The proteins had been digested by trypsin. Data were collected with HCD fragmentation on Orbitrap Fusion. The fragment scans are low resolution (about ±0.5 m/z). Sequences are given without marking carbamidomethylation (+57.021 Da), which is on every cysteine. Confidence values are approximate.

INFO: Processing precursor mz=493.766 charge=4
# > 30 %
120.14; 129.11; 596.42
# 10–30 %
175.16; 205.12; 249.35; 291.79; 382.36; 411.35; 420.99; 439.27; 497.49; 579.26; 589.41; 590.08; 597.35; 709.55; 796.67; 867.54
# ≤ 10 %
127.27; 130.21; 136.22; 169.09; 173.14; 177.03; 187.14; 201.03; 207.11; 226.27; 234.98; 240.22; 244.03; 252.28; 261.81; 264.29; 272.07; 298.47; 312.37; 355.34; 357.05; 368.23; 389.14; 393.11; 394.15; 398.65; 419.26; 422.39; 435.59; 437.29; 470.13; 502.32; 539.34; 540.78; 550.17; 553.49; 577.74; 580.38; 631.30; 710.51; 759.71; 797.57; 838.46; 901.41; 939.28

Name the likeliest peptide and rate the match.
FGSFDLKPAAAASLGQVHR
Estimated probability: 0.99

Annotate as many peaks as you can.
[(175.16, "y1"), (312.37, "y2"), (411.35, "y3"), (539.34, "y4"), (596.42, "y5"), (709.55, "y6"), (867.54, "y8"), (540.78, "y11++"), (205.12, "b2"), (439.27, "b4"), (553.49, "b11++"), (187.14, "b2-H2O"), (120.14, "immonium F"), (597.35, "y5 isotope"), (710.51, "y6 isotope")]

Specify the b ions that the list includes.
b2, b4 and b11.